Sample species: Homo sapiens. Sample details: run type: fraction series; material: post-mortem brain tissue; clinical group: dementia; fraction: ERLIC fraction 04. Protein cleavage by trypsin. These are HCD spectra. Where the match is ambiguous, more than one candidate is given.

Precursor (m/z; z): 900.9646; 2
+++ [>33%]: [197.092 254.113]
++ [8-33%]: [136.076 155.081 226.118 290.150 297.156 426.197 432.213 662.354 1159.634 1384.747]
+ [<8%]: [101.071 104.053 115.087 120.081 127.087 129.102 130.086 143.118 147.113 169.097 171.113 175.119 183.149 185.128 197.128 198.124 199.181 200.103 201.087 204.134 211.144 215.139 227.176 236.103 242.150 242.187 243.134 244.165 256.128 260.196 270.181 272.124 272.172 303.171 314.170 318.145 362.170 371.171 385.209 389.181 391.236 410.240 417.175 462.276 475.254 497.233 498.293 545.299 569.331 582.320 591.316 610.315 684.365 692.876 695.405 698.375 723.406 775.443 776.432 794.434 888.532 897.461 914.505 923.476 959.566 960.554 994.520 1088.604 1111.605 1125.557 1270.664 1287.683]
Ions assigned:
y1	147.113
y2	260.196
y3	391.236
y4	462.276
y5	591.316
y6	662.354
y7	775.443
y8	888.532
y9	959.566
y10	1088.604
y11	1159.634
y12	1287.683
y13	1384.747
y13++	692.876
b2	197.092
b3	254.113
b4	417.175
y1-H2O	129.102
y1-NH3	130.086
y2-H2O	242.187
y12-NH3	1270.664
y13-NH3++	684.365
b3-H2O	236.103
a2	169.097
a3	226.118
a4	389.181
int(PG-CO)	127.087
int(PG)	155.081
int(AL)	185.128
int(LL-CO)	199.181
int(QA)	200.103
int(AE)	201.087
int(LL)	227.176
int(AEA)	272.124
int(PQA)	297.156
int(EAL)	314.170
int(PGY)	318.145
int(AEAL)	385.209
int(PQAE)	426.197
int(PQAEA)	497.233
int(PQAEAL)	610.315
imm Q	101.071
imm M	104.053
imm Y	136.076
Top candidate: [+42.0106]-GPGYPQAEALLAEAMLK
Confidence: 99%
Next best: -
Modifications: acetylation on the N-terminus
Chemical formula: C81H129N19O25S
Mass error: +1.0 ppm
Bond coverage: 15 of 16
Protein match: Endophilin-A1 (SH3GL2, Q99962)
Taxon: Homo sapiens
Observed mass: 1799.915 Da
Order not fixed by the main ion series: G1-P2